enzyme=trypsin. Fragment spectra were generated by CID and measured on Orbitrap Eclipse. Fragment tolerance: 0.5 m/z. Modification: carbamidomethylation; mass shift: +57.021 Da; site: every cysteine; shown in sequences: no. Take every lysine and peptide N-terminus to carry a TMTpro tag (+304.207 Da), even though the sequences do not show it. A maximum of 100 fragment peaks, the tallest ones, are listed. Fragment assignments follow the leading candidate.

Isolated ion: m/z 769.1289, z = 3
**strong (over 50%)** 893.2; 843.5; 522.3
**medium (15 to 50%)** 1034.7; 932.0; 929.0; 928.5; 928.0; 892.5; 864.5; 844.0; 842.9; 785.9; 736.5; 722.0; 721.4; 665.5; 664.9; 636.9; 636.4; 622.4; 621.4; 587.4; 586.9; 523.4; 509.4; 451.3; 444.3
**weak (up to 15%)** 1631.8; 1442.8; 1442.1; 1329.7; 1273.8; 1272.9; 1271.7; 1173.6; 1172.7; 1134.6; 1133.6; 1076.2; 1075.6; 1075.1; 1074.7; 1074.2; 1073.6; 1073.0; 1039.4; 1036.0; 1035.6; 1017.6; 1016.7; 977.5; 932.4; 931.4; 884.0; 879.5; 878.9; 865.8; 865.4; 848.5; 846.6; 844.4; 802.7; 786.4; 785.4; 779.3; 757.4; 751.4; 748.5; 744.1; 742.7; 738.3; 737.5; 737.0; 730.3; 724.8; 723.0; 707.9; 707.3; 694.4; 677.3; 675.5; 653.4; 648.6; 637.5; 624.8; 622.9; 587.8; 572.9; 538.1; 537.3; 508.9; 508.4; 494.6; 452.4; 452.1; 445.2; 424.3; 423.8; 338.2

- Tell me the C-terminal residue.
  Residue: lysine (K).

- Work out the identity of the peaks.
  451.3 (y1) | 522.3 (y2) | 621.4 (y3) | 736.5 (y4) | 864.5 (y5) | 1034.7 (y7) | 1133.6 (y8) | 675.5 (b3) | 338.2 (b3(2+)) | 1073.6 (b7) | 537.3 (b7(2+)) | 1172.7 (b8) | 586.9 (b8(2+)) | 636.4 (b9(2+)) | 664.9 (b10(2+)) | 721.4 (b11(2+)) | 785.9 (b12(2+)) | 842.9 (b13(2+)) | 892.5 (b14(2+)) | 928.5 (b15(2+)) | 523.4 (y2 M+1) | 865.4 (y5 M+1) | 1035.6 (y7 M+1) | 1173.6 (b8 M+1)

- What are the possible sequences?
  #1 RVDEVLGVVGLQDVAK (confidence 0.99)